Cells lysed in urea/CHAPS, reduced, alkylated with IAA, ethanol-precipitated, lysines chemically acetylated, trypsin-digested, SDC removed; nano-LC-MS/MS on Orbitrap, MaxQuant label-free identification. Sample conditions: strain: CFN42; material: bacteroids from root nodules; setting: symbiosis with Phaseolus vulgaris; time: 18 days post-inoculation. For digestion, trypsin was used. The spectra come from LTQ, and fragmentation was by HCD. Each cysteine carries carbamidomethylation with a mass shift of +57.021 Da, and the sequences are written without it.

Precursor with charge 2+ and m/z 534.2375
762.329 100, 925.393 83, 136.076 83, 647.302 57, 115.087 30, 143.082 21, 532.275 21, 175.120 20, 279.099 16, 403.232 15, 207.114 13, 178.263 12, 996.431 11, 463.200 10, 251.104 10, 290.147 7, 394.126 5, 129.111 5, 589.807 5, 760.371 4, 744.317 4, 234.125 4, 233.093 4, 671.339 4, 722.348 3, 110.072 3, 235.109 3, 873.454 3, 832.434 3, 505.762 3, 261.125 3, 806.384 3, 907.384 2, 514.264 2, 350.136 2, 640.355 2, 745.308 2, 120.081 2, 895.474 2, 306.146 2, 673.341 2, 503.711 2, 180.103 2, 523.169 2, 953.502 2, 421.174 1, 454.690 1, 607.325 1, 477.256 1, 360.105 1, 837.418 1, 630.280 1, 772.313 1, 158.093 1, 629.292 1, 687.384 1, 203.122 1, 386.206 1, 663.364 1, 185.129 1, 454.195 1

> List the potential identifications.
AAYDDELDR [0.99]

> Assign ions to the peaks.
{"y1": 175.120, "y2": 290.147, "y3": 403.232, "y4": 532.275, "y5": 647.302, "y6": 762.329, "y7": 925.393, "y7++": 463.200, "y8": 996.431, "b2": 143.082, "b3": 306.146, "b4": 421.174, "y1-NH3": 158.093, "y3-NH3": 386.206, "y4-H2O": 514.264, "y5-H2O": 629.292, "y5-NH3": 630.280, "y6-H2O": 744.317, "y6-NH3": 745.308, "y7-H2O": 907.384, "y7-H2O++": 454.195, "y7-NH3++": 454.690, "a2": 115.087, "internal AY-CO": 207.114, "internal AY": 235.109, "internal YD-CO": 251.104, "internal YD": 279.099, "internal AYD": 350.136, "internal DDE": 360.105, "internal YDD": 394.126, "internal YDDE": 523.169, "imm(Y)": 136.076}